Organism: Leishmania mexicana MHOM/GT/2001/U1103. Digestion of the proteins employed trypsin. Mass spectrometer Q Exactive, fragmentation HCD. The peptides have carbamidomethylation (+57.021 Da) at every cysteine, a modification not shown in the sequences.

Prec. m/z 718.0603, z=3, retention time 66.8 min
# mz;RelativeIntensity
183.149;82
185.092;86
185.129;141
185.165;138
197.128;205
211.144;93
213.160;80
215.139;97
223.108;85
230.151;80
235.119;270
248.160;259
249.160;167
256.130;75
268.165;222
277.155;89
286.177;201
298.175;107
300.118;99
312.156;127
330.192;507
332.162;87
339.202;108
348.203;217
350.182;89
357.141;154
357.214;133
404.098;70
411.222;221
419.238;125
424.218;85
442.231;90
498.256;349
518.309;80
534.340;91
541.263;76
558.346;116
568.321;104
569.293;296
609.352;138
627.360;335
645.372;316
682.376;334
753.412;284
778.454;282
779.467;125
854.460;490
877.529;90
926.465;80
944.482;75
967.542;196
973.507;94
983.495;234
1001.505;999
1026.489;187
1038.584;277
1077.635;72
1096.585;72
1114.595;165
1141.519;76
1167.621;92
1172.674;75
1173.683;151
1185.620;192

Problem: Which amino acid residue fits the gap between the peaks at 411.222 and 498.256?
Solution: Observed difference: 87.034. Matching residue: serine (S). Residue mass: 87.032.

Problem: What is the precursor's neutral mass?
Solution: That works out to 2151.159 Da: (m/z − 1.00728) × 3.

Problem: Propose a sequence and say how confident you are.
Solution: HPLPLSPSDGIAITALASYTK
Confidence: near certain, 99%

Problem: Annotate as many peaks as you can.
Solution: 183.15 int(PL-CO), 185.09 int(SP), 185.13 int(IA), 197.13 int(IT-H2O), 211.14 int(PL), 215.14 int(IT), 230.15 y2-H2O, 235.12 b2, 248.16 y2, 268.17 int(AIT-H2O), 286.18 int(AIT), 298.18 int(PLS), 300.12 int(PSD), 330.19 b3-H2O, 348.20 b3, 357.14 int(PSDG), 357.21 int(AITA), 411.22 y3, 498.26 y4, 541.26 int(PSDGIA), 558.35 b5, 569.29 y5, 627.36 b6-H2O, 645.37 b6, 682.38 y6, 753.41 y7, 854.46 y8, 926.47 b9-H2O, 944.48 b9, 967.54 y9, 973.51 a10, 983.50 b10-H2O, 1001.51 b10, 1038.58 y10, 1096.59 b11-H2O, 1114.60 b11, 1167.62 b12-H2O, 1185.62 b12
Another precursor seems to contribute: LVALHPTLAASPAYLTATSIVPLHAVNK (4+), giving 213.16 b2, 534.34 b5, 568.32 y5, 778.45 y7, 877.53 y8, 1077.64 y10